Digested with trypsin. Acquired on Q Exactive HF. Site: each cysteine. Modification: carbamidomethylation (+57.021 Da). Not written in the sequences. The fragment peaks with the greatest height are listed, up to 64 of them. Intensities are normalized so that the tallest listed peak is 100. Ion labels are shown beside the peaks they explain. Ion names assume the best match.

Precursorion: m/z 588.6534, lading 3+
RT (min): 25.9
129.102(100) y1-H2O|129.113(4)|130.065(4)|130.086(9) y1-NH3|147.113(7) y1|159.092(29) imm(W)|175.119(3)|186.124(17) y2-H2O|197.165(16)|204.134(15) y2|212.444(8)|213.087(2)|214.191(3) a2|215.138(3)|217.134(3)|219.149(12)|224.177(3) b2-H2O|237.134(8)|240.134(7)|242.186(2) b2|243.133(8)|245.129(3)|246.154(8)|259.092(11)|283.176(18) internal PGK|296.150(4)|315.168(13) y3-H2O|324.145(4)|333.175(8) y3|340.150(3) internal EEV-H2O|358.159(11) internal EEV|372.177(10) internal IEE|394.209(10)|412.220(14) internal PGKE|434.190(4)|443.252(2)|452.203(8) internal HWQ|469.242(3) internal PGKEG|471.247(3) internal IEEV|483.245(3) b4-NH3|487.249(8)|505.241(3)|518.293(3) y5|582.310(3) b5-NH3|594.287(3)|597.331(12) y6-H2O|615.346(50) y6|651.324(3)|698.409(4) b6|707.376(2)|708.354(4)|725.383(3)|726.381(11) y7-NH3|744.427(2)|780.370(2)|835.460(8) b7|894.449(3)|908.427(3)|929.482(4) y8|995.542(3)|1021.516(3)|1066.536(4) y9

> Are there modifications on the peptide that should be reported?
None.

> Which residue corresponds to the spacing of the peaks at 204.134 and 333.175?
Spacing 129.041 -> glutamate (E), residue mass 129.043.

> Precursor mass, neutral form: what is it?
The neutral mass is 1762.938 Da, from (m/z − 1.00728) × 3.

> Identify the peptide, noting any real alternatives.
KIEEVVHWQPGKEGK, almost certain